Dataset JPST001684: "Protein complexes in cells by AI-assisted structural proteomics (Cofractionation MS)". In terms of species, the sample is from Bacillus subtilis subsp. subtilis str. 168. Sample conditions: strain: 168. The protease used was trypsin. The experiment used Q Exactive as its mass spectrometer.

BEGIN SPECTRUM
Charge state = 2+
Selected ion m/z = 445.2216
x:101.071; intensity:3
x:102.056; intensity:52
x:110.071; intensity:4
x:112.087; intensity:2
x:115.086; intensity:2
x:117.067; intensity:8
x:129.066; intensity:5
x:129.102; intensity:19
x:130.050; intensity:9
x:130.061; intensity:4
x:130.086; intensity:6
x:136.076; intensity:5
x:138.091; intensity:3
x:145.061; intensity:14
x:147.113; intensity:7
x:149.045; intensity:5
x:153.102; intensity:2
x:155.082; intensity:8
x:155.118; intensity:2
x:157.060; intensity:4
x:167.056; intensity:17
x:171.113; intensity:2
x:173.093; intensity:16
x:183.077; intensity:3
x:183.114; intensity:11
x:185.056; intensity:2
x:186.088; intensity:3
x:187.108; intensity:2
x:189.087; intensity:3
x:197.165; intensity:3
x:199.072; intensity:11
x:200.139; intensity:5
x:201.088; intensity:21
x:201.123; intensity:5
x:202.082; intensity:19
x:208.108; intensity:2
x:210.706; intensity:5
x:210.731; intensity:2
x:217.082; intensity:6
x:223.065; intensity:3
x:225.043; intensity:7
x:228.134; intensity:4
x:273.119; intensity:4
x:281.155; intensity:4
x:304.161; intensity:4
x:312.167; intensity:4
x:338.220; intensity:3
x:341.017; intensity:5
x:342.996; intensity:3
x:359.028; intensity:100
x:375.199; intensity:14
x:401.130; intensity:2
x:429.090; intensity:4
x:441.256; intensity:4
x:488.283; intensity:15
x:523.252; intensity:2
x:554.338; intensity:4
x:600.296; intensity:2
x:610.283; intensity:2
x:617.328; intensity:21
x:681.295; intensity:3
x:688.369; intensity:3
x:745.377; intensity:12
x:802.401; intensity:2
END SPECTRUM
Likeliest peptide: SGGAELAQ[Deamidated]R [99%]
Modifications: deamidation on Q8
Precursor error: -1.6 ppm
Explained intensity: 33%
Organism: Bacillus subtilis
Assigned peaks: 304.161 (y2), 375.199 (y3), 488.283 (y4), 617.328 (y5), 688.369 (y6), 745.377 (y7), 802.401 (y8), 145.061 (b2), 202.082 (b3), 273.119 (b4), 600.296 (y5-NH3), 117.067 (a2), 186.088 (GGA internal), 102.056 (immonium E), 112.087 (immonium R-NH3)